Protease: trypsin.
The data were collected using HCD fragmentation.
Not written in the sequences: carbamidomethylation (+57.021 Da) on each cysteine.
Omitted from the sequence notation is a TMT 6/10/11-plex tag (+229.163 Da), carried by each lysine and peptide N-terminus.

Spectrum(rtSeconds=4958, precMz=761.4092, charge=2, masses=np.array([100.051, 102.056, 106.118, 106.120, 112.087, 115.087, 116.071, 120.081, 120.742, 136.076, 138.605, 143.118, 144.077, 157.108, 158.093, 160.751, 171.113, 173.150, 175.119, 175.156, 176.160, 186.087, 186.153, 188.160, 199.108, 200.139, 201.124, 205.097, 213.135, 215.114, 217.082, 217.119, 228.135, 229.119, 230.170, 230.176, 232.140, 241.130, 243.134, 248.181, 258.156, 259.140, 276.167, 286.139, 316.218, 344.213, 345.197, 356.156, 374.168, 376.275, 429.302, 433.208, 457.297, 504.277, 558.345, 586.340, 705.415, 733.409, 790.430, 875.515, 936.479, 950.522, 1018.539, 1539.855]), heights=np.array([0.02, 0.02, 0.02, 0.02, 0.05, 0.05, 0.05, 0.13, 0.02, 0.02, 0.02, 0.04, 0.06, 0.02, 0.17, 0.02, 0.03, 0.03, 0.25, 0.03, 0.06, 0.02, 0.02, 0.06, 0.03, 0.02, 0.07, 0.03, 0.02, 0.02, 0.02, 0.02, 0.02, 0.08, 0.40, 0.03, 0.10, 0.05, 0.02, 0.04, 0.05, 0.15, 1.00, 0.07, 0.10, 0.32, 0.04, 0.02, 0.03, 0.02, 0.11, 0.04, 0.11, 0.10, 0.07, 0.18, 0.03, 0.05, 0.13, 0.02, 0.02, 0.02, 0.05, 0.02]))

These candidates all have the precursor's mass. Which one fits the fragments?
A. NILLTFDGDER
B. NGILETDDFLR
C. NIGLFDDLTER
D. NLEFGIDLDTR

Answer: D
b and y ions matched: 3 for A, 2 for B, 3 for C and 10 for D.

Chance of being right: 99%
Annotation: imm. E at 102.056 | imm. R-NH3 at 112.087 | imm. F at 120.081 | int. GI-CO at 143.118 | y_1-H2O at 157.108 | y_1-NH3 at 158.093 | int. GI at 171.113 | y_1 at 175.119 | int. ID-CO at 201.124 | int. FG at 205.097 | int. DT at 217.082 | int. ID at 229.119 | cleaved tag at 230.170 | int. LE at 243.134 | y_2-H2O at 258.156 | y_2-NH3 at 259.140 | y_2 at 276.167 | int. GID at 286.139 | a_1 at 316.218 | b_1 at 344.213 | y_3-NH3 at 374.168 | a_2 at 429.302 | int. FGID at 433.208 | b_2 at 457.297 | y_4 at 504.277 | a_3 at 558.345 | b_3 at 586.340 | a_4 at 705.415 | b_4 at 733.409 | b_5 at 790.430 | y_8 at 936.479 | b_7 at 1018.539